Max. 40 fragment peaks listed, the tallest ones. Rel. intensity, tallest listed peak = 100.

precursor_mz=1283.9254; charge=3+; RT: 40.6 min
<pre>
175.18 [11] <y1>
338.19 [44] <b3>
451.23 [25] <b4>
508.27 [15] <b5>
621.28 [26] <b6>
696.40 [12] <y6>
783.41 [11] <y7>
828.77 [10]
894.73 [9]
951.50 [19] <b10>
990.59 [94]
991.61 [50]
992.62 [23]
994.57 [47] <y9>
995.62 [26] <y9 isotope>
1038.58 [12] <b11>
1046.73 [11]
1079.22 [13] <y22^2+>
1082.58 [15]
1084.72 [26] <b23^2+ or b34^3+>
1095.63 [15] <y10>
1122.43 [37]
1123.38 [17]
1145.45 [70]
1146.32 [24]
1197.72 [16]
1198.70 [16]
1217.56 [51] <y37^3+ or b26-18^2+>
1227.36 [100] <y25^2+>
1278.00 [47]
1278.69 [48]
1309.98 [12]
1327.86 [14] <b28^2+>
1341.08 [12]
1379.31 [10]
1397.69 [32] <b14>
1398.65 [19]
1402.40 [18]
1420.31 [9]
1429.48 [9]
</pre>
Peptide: AEHLGLSGADSDEDPAKSASGGDLNGCVTTPNSPSLHSR
Estimated confidence: 0.90
Mods: none
Molecular formula: C156H249N49O63S
Theoretical neutral mass: 3848.7508 Da
Explained intensity: 46%
Cleavages seen: 14 of 38
Observed mass: 3848.754 Da
Order not shown by the fragments: A1-H3, S7-D10, D12-D14, P15-K17, S18-V28, P31-N32, P34-S38

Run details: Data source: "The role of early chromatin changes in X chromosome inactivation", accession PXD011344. The biological source of the sample is Mus musculus. Recorded for this sample: strain: TX1072 female embryonic stem cell line or derived clone; material: embryonic stem cell nuclear extract; extract: anti-FLAG immunoprecipitation, on-bead digest. Proteins were cut into peptides with trypsin. Instrument = Orbitrap Fusion; fragmentation = HCD. Fragment masses are of low resolution, good to about 0.5 m/z.